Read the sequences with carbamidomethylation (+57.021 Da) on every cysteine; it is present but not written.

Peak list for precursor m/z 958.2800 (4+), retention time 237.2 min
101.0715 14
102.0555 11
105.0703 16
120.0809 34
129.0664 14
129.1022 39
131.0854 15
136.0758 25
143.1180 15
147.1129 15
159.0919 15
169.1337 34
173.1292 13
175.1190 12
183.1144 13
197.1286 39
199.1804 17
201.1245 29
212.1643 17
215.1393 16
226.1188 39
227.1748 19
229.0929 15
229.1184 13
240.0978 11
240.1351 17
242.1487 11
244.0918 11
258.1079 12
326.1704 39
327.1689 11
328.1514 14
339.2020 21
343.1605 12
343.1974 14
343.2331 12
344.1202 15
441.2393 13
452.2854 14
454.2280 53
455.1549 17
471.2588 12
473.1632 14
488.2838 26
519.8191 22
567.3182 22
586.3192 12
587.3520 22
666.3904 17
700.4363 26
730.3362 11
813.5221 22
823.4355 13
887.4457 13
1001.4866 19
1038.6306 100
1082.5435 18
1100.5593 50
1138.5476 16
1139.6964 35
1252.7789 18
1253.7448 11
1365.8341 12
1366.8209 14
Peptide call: VTGISGATAENVPVEQIVENNDIIILTPQILVNNLK at M+1 [0.80]
What each peak is: 101.0715 [immonium Q]; 102.0555 [immonium E]; 129.1022 [y1-H2O]; 147.1129 [y1]; 173.1292 [a2]; 183.1144 [b2-H2O]; 201.1245 [b2]; 240.1351 [b3-H2O]; 326.1704 [internal PVE]; 327.1689 [internal TPQ]; 339.2020 [internal PQI]; 343.1605 [internal ENV]; 344.1202 [internal NND]; 452.2854 [internal PQIL]; 454.2280 [internal PVEQ]; 471.2588 [y4-NH3]; 473.1632 [internal ENND]; 488.2838 [y4]; 519.8191 [y9^2]; 567.3182 [internal PVEQI]; 586.3192 [b7]; 587.3520 [y5]; 700.4363 [y6]; 813.5221 [y7]; 887.4457 [b10]; 1001.4866 [b11]; 1038.6306 [y9]; 1082.5435 [b12-H2O]; 1100.5593 [b12]; 1365.8341 [y12]

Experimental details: The material is from Homo sapiens. Peptides were generated by digestion with trypsin. Fragmentation | HCD.